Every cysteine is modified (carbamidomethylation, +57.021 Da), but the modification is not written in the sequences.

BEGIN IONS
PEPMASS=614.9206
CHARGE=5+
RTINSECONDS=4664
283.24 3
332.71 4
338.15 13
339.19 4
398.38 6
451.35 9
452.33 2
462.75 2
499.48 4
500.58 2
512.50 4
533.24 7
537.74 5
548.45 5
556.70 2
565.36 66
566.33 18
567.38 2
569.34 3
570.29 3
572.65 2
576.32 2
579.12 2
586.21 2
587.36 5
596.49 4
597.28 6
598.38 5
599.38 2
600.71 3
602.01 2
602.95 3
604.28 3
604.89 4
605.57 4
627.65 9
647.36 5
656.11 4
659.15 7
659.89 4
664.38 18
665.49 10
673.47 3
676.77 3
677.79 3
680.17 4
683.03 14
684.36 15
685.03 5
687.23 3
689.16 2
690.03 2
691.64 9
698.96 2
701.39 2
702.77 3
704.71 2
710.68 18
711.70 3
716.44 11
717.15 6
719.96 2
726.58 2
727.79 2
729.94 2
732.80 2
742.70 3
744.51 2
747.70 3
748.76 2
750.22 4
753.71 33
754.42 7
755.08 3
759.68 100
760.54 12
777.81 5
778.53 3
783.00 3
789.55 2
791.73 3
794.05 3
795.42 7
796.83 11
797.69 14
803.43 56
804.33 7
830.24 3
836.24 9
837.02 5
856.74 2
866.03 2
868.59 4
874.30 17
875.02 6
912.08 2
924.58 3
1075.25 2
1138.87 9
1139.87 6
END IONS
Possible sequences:
1. KIYADKLEQEKVATLEDATEMVNLYR (prob. 90%)
Modified residues: none | Calculated monoisotopic mass: 3069.5693 Da | Precursor mass error: -0.9 ppm | Matched intensity: 49% | Bonds covered: 7 of 25 | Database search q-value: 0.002 | Observed mass: 3069.567 Da
Interpreted peaks:
ion	m/z
b20^3	759.68
y4	565.36
b21^3	803.43
y5	664.38
y4+i	566.33
b23^3	874.30
b18^3	683.03
y2	338.15
b19^3	716.44
y5+i	665.49
b20^2	1138.87
b22^3	836.24
y3	451.35
y6	795.42
y5-NH3	647.36
b6-H2O	701.39
y3+i	452.33

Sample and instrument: The peptides result from digestion with trypsin. MS2 spectra: CID, acquired on LTQ Orbitrap Elite. Fragment m/z values are accurate only to about 0.5.